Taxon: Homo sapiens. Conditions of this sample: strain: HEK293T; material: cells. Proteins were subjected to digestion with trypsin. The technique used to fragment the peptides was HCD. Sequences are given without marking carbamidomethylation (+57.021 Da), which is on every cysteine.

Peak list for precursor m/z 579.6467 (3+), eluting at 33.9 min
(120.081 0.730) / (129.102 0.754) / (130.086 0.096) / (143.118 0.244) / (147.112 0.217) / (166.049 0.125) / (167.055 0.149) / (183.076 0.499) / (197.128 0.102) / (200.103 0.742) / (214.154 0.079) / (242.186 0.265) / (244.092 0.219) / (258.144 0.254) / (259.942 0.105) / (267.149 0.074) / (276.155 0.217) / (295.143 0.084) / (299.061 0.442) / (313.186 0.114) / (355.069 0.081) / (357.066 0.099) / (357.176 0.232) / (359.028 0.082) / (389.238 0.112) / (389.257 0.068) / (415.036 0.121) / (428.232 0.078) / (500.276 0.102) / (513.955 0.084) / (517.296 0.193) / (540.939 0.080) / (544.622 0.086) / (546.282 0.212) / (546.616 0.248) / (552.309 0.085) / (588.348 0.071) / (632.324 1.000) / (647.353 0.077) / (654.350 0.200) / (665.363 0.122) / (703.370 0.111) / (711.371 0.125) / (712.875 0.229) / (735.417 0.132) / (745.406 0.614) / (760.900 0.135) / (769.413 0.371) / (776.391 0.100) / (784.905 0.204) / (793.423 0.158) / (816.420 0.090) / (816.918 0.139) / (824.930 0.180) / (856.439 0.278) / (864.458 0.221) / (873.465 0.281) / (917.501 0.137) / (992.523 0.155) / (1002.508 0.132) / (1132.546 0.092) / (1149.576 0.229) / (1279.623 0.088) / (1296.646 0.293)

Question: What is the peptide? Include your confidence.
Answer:
1. AQLKFFEQLDQIEK, probability 0.99

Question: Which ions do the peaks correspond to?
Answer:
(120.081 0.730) immonium F / (129.102 0.754) y1-H2O / (130.086 0.096) y1-NH3 / (143.118 0.244) n/a / (147.112 0.217) y1 / (166.049 0.125) n/a / (167.055 0.149) n/a / (183.076 0.499) b2-NH3 / (197.128 0.102) n/a / (200.103 0.742) b2 / (214.154 0.079) n/a / (242.186 0.265) internal LK / (244.092 0.219) internal DQ / (258.144 0.254) y2-H2O / (259.942 0.105) n/a / (267.149 0.074) internal FF-CO / (276.155 0.217) y2 / (295.143 0.084) internal FF / (299.061 0.442) n/a / (313.186 0.114) b3 / (355.069 0.081) n/a / (357.066 0.099) n/a / (357.176 0.232) internal QLD / (359.028 0.082) n/a / (389.238 0.112) y3 / (389.257 0.068) n/a / (415.036 0.121) n/a / (428.232 0.078) y7-H2O^2 / (500.276 0.102) n/a / (513.955 0.084) n/a / (517.296 0.193) y4 / (540.939 0.080) n/a / (544.622 0.086) n/a / (546.282 0.212) n/a / (546.616 0.248) n/a / (552.309 0.085) n/a / (588.348 0.071) b5 / (632.324 1.000) y5 / (647.353 0.077) n/a / (654.350 0.200) n/a / (665.363 0.122) n/a / (703.370 0.111) n/a / (711.371 0.125) n/a / (712.875 0.229) y11^2 / (735.417 0.132) b6 / (745.406 0.614) y6 / (760.900 0.135) y12-NH3^2 / (769.413 0.371) y12^2 / (776.391 0.100) n/a / (784.905 0.204) n/a / (793.423 0.158) n/a / (816.420 0.090) n/a / (816.918 0.139) n/a / (824.930 0.180) y13-NH3^2 / (856.439 0.278) y7-NH3 / (864.458 0.221) b7 / (873.465 0.281) y7 / (917.501 0.137) n/a / (992.523 0.155) b8 / (1002.508 0.132) y8 / (1132.546 0.092) y9-NH3 / (1149.576 0.229) y9 / (1279.623 0.088) y10-NH3 / (1296.646 0.293) y10

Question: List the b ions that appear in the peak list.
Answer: b2, b3, b5, b6, b7 and b8.

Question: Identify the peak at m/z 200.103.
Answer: It is b2 at m/z 200.103: the first 2 residues (AQ), charge 1+.

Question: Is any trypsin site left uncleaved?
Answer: 1 (after K4).

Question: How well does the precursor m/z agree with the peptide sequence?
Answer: Theoretical m/z = 579.6454, thus error = +2.2 ppm.